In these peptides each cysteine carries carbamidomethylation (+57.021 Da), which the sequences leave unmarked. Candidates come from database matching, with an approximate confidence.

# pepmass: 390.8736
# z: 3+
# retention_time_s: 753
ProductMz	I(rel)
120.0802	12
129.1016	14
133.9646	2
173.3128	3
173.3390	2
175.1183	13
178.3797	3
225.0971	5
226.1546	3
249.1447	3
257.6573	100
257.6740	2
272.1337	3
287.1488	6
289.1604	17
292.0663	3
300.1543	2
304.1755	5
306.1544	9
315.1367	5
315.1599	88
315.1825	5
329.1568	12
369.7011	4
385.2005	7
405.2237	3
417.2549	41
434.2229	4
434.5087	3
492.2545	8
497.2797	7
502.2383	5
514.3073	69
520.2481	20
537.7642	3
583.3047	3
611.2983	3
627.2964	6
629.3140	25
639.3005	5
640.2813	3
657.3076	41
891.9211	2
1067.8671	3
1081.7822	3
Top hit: FRESHPKNR
Reliability: very strong
Error: -5.5 ppm; Intensity explained: 72%; Backbone bonds with an ion: 7 of 8; Species: Nitrososphaera viennensis; Measured neutral mass: 1169.599 Da; Residues whose order the peaks leave open: F1-R2
Peak identities: 120.08 immonium F | 175.12 y1 | 225.10 int. SH | 226.15 int. PK | 249.14 y4-NH3²⁺ | 257.66 y4²⁺ | 272.13 y2-NH3 | 287.15 b2-NH3 | 289.16 y2 | 304.18 b2 | 329.16 b5²⁺ | 369.70 y6²⁺ | 385.20 precursor-NH3³⁺ | 405.22 a3 | 417.25 y3 | 434.22 y7²⁺ | 492.25 a4 | 497.28 y4-NH3 | 502.24 b4-H2O | 514.31 y4 | 520.25 b4 | 629.31 a5 | 639.30 b5-H2O | 640.28 b5-NH3 | 657.31 b5

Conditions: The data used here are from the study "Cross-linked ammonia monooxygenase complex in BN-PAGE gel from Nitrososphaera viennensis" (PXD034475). The sample under study is from Nitrososphaera viennensis EN76. Conditions of this sample: strain: EN76; material: membrane protein complex (ammonia monooxygenase band); treatment: DSSO cross-linking; medium: freshwater medium with ammonium chloride and pyruvate, continuous culture; extract: DDM membrane extract, BN-PAGE band 7. Peptides were generated by digestion with trypsin. Spectra from Q Exactive HF, fragmentation method HCD.